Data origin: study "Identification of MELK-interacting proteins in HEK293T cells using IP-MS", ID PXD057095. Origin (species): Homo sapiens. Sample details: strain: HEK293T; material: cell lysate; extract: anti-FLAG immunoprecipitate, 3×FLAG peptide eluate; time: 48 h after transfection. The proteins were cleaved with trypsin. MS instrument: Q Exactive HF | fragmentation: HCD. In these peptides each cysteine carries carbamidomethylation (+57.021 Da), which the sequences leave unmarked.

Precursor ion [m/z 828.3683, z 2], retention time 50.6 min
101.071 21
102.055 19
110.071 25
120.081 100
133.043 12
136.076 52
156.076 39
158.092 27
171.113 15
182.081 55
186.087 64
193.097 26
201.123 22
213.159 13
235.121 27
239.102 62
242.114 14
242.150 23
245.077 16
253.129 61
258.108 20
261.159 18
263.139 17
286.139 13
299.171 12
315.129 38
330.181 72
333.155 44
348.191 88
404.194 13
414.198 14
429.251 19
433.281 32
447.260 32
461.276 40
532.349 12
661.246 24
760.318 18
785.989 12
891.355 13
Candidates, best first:
1. VADEMDVMLGQEVGY, 99%
Formula: C70H110N16O26S2
Monoisotopic mass: 1654.7219 Da
Bonds covered: 7 of 14
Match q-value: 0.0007
Observed mass: 1654.722 Da
Identified fragments:
mz,ion
101.07,Q immonium
102.06,E immonium
136.08,Y immonium
171.11,b(2)
182.08,y(1)
239.10,y(2)
286.14,b(3)
299.17,int(LGQ)
315.13,int(GQE)
414.20,int(GQEV)
661.25,b(6)
760.32,b(7)
891.36,b(8)